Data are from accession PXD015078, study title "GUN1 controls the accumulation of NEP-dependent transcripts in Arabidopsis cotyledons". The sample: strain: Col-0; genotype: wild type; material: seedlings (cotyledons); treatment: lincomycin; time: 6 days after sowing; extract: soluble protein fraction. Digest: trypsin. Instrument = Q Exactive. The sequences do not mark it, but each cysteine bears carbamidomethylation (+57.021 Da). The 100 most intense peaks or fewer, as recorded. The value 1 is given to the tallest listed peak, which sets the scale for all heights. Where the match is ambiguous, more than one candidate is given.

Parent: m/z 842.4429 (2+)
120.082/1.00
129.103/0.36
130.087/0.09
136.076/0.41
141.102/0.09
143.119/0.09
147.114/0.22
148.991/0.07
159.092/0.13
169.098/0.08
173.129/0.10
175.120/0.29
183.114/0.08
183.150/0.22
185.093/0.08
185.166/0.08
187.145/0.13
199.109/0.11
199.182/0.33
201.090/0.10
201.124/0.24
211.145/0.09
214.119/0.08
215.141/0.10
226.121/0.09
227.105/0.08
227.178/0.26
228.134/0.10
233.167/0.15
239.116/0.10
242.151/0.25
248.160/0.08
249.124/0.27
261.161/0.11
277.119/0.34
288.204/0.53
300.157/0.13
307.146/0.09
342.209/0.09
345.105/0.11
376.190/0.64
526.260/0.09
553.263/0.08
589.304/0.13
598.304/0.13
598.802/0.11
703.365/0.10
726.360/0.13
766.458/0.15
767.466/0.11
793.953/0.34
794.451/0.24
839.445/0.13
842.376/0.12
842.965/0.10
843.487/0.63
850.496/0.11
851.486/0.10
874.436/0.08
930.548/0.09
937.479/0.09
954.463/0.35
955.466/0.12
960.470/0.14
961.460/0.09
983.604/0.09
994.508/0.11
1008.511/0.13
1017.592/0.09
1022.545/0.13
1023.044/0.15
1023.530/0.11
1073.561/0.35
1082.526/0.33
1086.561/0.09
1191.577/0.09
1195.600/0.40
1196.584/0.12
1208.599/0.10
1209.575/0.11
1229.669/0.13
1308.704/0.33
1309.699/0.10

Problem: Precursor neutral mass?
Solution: The value is 1682.871 Da, the product of (m/z − 1.00728) and 2.

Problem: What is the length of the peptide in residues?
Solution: It contains 14 residues.

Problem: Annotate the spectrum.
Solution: 120.082 = F immonium | 376.190 = b3 | 288.204 = y2 | 1195.600 = y10 | 954.463 = y8 | 1082.526 = y9 | 1308.704 = y11 | 175.120 = y1 | 233.167 = a2 | 726.360 = y6 | 839.445 = y7 | 589.304 = y5 | 598.304 = y10^2 | 955.466 = y8 13C | 598.802 = y10^2 13C | 261.161 = b2 | 703.365 = y12-H2O^2 | 1309.699 = y11 13C

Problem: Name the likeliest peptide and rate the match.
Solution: FLDILQDLHGEDLR (near certain, 99%)

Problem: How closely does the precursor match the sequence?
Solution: Calculation gives m/z 842.4387, hence an error of +5.0 ppm.